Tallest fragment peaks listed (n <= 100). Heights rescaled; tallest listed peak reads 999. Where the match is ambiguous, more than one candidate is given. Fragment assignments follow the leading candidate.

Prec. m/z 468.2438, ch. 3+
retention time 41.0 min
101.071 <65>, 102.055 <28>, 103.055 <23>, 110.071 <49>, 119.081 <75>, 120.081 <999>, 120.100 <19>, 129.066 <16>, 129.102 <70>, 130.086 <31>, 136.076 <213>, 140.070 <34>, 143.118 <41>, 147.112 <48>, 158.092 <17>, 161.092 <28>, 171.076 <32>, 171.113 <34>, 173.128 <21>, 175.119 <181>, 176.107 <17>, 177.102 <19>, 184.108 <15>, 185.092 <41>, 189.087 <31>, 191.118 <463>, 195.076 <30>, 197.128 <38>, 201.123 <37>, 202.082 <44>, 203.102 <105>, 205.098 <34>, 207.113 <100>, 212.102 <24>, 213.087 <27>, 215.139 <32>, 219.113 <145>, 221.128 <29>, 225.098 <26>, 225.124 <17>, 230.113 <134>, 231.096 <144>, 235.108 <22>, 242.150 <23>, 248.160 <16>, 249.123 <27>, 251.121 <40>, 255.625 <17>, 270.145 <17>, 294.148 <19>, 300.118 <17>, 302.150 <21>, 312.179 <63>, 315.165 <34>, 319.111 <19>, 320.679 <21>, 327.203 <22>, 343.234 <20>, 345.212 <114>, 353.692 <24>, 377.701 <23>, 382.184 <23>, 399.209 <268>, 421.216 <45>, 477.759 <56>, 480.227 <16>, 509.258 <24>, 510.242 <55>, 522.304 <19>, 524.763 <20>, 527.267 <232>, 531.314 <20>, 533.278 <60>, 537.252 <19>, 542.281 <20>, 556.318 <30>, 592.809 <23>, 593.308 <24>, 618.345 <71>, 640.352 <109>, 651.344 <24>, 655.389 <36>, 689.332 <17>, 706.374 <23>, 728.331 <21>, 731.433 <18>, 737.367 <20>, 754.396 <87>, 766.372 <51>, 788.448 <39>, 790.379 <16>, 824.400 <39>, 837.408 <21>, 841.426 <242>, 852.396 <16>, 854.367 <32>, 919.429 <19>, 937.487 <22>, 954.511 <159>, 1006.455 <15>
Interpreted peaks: 175.119 is y(1), 312.179 is y(2), 399.209 is y(3), 527.267 is y(4), 640.352 is y(5), 320.679 is y(5)^2, 754.396 is y(6), 377.701 is y(6)^2, 841.426 is y(7), 421.216 is y(7)^2, 954.511 is y(8), 477.759 is y(8)^2, 219.113 is b(2), 158.092 is y(1)-NH3, 382.184 is y(3)-NH3, 509.258 is y(4)-H2O, 510.242 is y(4)-NH3, 255.625 is y(4)-NH3^2, 737.367 is y(6)-NH3, 824.400 is y(7)-NH3, 937.487 is y(8)-NH3, 533.278 is y(9)-NH3^2, 302.150 is b(3)-H2O, 191.118 is a(2), 173.128 is internal LS-CO, 201.123 is internal LS, 202.082 is internal SN, 212.102 is internal TQ-H2O, 221.128 is internal FT-CO, 225.098 is internal SH, 230.113 is internal TQ, 242.150 is internal QL, 249.123 is internal FT, 315.165 is internal LSN, 101.071 is Q immonium, 110.071 is H immonium, 120.081 is F immonium
Top hit: AFTQLSNLQSHR at M+1 - good, 90%
Mods: none
Chemical formula: C60H96N20O19
Calculated monoisotopic mass: 1400.7161 Da
Stretches of unproven order: A1-F2, T3-Q4

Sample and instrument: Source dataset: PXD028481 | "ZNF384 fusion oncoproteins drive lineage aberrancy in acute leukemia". Source species: Homo sapiens. Digestion: trypsin. Which instrument and fragmentation? Q Exactive and HCD.